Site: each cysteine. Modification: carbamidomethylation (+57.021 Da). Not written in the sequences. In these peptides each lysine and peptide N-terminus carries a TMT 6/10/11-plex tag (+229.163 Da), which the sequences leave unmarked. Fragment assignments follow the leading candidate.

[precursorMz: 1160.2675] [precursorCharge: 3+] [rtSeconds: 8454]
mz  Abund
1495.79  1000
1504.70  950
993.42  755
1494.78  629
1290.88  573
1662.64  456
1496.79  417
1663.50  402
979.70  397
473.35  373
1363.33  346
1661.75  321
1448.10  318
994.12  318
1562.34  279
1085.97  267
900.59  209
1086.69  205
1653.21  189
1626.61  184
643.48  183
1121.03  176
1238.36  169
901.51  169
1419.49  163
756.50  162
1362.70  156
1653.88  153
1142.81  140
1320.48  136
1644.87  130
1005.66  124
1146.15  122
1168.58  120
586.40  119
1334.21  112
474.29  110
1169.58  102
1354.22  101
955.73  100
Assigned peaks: 1005.66 [y9], 1168.58 [y10], 1494.78 [y14], 1085.97 [y19 2+], 473.35 [b2], 586.40 [b3], 643.48 [b4], 756.50 [b5], 900.59 [b7], 993.42 [b16 2+], 1121.03 [b19 2+], 1653.21 [b29 2+], 979.70 [b8-H2O], 474.29 [b2 M+1], 1169.58 [y10 M+1]
Call: QDLGLGSPAQLSSSGKPGTAYYSFSATSSR
Chance of being right: 90%
Modified residues: only the fixed ones | Formula: C146[13C]8H242N38[15N]2O51 | Calculated mass: 3477.7782 Da | Precursor error: +0.7 ppm | Explained intensity: 35% | Cleavages seen: 11 of 29 | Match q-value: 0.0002 | Source protein: Transcription factor 12 (TCF12, Q99081) | Position in protein: 136-165 | Precursor neutral mass: 3477.781 Da | Residues the ladder does not order: Q1-D2, G6-S7, P8-L11, S12-K16, P17-T19, Y22-S29

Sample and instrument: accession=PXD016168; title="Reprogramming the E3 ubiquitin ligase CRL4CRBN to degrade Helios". The sample derives from Homo sapiens. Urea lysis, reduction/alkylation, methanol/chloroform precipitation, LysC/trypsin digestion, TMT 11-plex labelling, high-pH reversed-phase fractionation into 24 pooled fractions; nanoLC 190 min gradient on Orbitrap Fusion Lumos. The sample: run type: fraction series; strain: Jurkat; material: cells; health: T-cell acute lymphoblastic leukemia cell line; time: 4 hours; tmt channels: vehicle (DMSO) x3, ALV1 1 µM, ALV2 1 µM; fraction: 20. Enzyme: trypsin. Acquired on Orbitrap Fusion Lumos with CID. Fragments were measured at unit resolution, so match them within 0.5 m/z.